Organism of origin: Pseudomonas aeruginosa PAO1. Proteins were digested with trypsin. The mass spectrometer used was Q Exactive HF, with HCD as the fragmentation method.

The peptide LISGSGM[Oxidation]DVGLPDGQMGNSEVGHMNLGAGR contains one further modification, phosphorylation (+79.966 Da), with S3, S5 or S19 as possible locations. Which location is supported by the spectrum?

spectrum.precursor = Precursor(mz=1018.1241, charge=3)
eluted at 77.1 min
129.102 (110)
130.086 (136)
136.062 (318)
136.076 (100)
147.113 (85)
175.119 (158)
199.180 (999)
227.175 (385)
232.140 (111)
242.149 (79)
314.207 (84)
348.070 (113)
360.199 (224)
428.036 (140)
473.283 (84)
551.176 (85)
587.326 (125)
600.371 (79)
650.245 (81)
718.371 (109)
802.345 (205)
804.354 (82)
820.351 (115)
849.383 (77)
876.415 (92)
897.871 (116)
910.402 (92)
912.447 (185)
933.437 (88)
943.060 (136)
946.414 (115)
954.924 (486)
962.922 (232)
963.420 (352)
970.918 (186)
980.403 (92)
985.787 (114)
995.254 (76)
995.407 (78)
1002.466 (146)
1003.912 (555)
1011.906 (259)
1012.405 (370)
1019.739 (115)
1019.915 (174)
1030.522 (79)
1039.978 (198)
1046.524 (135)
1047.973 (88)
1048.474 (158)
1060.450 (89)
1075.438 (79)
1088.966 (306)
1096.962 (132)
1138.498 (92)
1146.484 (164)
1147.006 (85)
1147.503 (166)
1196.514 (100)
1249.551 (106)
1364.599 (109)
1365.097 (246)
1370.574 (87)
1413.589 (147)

The modification is placed on S19, which gives LISGSGM[Oxidation]DVGLPDGQMGNS[Phospho]EVGHMNLGAGR. There is a fit between y19^2 at 1003.912, b11 at 1046.524 and y21^2 at 1088.966 and S19, and none between y19^2 at 1003.912, b11 at 1046.524 and y21^2 at 1088.966 and S5. The ion evidence from y19^2 at 1003.912, b11 at 1046.524 and y21^2 at 1088.966 matches a modified S19 and not a modification on S3.

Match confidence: near certain
Assignments: {"175.119": "y1", "199.180": "a2", "227.175": "b2", "232.140": "y2", "242.149": "LGA internal", "314.207": "b3", "360.199": "y4", "473.283": "y5", "587.326": "y6", "718.371": "y7", "876.415": "b9", "897.871": "y17^2", "912.447": "y9", "933.437": "b10", "954.924": "y19-H3PO4^2", "995.407": "y19-NH3^2", "1003.912": "y19^2", "1039.978": "y21-H3PO4^2", "1046.524": "b11", "1060.450": "y20^2", "1088.966": "y21^2", "1138.498": "y22^2", "1364.599": "y28-H3PO4^2", "1365.097": "y28-H3PO4^2 iso1", "1413.589": "y28^2"}